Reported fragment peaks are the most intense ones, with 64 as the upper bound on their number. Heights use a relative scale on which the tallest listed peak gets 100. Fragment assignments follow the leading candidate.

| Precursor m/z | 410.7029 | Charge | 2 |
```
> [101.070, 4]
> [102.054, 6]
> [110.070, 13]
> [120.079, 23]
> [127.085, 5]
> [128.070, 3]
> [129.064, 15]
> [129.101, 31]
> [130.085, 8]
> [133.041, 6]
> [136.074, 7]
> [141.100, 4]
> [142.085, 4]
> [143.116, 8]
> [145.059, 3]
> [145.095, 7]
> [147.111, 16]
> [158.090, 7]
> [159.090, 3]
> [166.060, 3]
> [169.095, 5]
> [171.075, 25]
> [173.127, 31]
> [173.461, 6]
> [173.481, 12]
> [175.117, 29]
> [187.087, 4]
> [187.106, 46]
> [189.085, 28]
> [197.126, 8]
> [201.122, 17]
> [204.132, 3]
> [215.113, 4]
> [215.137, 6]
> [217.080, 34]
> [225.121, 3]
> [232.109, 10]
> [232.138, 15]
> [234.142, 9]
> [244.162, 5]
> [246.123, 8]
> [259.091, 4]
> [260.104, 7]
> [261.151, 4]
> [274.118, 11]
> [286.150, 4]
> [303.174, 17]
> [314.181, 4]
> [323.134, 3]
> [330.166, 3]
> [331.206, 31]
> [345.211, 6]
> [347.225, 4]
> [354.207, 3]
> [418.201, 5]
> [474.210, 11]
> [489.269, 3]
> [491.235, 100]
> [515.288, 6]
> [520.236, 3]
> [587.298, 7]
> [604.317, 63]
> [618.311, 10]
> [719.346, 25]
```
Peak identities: 133.041 is imm C(cam), 158.090 is y1-NH3, 175.117 is y1, 189.085 is a2, 215.113 is y2-NH3, 217.080 is b2, 232.109 is internal C(cam)V-CO, 232.138 is y2, 246.123 is y4(2+), 260.104 is internal C(cam)V, 274.118 is internal IC(cam), 314.181 is y3-NH3, 330.166 is b3, 331.206 is y3, 474.210 is y4-NH3, 491.235 is y4, 604.317 is y5, 719.346 is y6
Top hit: TDIC(cam)VGR 0.99
Mods: carbamidomethylation on C4
Chemical formula: C32H57N11O12S
Calculated mass: 819.3909 Da
Precursor mass error: +0.4 ppm
Bond coverage: 6 of 6
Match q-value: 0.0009

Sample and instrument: Sample origin: Labeo rohita. Sample details: material: intestine tissue; treatment: vehicle (PBS injection); time: 48 hours post infection. Proteolysis was carried out with trypsin. Note that the data were acquired on Orbitrap Fusion with HCD fragmentation.